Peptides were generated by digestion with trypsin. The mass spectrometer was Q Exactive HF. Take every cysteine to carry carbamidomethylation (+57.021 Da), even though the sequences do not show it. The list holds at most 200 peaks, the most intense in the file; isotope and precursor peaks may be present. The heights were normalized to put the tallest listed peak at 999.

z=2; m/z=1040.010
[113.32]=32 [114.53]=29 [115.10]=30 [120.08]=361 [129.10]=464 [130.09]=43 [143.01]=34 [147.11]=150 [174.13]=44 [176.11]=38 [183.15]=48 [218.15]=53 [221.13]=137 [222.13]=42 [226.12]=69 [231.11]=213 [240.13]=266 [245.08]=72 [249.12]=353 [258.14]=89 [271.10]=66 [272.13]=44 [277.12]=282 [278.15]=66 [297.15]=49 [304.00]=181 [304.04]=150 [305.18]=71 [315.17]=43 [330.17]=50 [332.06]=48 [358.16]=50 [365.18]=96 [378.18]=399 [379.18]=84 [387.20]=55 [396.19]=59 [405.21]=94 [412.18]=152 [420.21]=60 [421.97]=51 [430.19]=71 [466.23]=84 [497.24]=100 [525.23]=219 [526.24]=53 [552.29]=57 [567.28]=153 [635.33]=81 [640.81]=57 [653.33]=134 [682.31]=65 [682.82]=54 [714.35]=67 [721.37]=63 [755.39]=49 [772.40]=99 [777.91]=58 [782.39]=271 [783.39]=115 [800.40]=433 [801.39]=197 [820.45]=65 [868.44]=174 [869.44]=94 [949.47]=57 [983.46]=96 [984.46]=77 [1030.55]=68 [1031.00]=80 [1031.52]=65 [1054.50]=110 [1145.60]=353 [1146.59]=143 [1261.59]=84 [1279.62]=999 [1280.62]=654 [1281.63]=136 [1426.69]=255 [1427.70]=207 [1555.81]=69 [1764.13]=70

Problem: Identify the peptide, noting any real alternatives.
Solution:
  FTFEKFPQADSTLTTSMK - 0.99

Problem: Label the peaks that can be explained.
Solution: 1279.62 is y12 | 1280.62 is y12 isotope | 129.10 is y1-H2O | 800.40 is b6 | 378.18 is b3-H2O | 120.08 is immonium F | 249.12 is b2 | 277.12 is internal FE | 782.39 is b6-H2O | 240.13 is internal EK-H2O | 1426.69 is y13 | 525.23 is b4 | 231.11 is b2-H2O | 1427.70 is y13 isotope | 868.44 is y8 | 567.28 is y5 | 412.18 is internal PQAD | 147.11 is y1 | 221.13 is a2 | 1281.63 is y12 2nd isotope | 653.33 is b5 | 783.39 is b6-H2O isotope | 1054.50 is y10 | 497.24 is a4 | 772.40 is a6 | 365.18 is y3 | 983.46 is y9 | 405.21 is internal FEK | 258.14 is internal EK | 466.23 is y4 | 379.18 is b3-H2O isotope | 1261.59 is y12-H2O | 635.33 is b5-H2O | 1031.00 is parent-H2O^2+ | 984.46 is y9 isotope | 226.12 is internal PQ | 278.15 is y2 | 396.19 is b3 | 777.91 is y14^2+ | 387.20 is internal FEK-H2O | 526.24 is b4 isotope | 130.09 is y1-NH3

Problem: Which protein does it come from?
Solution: Carbamoyl phosphate synthase large chain (carB, A0AAI8QGU9), residues 358 to 375.

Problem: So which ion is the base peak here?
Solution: It is y12 at m/z 1279.62: the last 12 residues (PQADSTLTTSMK), charge 1+.